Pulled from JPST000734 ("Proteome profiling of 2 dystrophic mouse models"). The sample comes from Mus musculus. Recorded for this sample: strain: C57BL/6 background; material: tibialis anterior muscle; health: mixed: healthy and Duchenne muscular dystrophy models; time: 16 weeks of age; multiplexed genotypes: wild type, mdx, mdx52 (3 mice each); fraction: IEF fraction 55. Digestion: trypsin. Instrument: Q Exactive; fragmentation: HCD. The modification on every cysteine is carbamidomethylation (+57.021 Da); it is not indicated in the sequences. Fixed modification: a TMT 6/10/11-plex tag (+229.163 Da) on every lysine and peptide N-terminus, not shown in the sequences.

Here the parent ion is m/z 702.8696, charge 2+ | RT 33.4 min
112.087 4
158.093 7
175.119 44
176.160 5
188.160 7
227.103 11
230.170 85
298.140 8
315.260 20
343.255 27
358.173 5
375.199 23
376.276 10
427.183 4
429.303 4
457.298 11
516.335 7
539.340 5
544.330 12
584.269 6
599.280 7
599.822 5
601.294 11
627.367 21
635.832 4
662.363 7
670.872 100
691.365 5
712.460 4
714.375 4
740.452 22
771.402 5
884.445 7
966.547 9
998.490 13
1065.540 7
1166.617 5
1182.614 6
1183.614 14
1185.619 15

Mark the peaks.
175.119 y1 +R, 375.199 y3 +AE, 601.294 y5 +PE, 714.375 y6 +L, 343.255 b1 +L, 457.298 b2 +N, 544.330 b3 +S, 691.365 b4 +M(ox), 158.093 y1-NH3, 358.173 y3-NH3, 584.269 y5-NH3, 884.445 y8-CH4SO, 998.490 y9-CH4SO, 627.367 b4-CH4SO, 740.452 b5-CH4SO, 966.547 b7-CH4SO, 315.260 a1, 429.303 a2, 516.335 a3, 670.872 precursor-CH4SO^2+, 298.140 int. PEA, 427.183 int. PEAE, 112.087 immonium R-NH3, 230.170 cleaved tag

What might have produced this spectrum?
LNSM(ox)LPEAER, 0.99

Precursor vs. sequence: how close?
A theoretical m/z of 702.8714 puts the error at -2.5 ppm.

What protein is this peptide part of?
BLOC-1-related complex subunit 5 (Borcs5, Q9D920), residues 173 to 182.

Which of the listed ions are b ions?
b1, b2, b3 and b4.

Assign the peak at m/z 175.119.
The peak at m/z 175.119 comes from y1, that is, the last residue (R), charge 1+.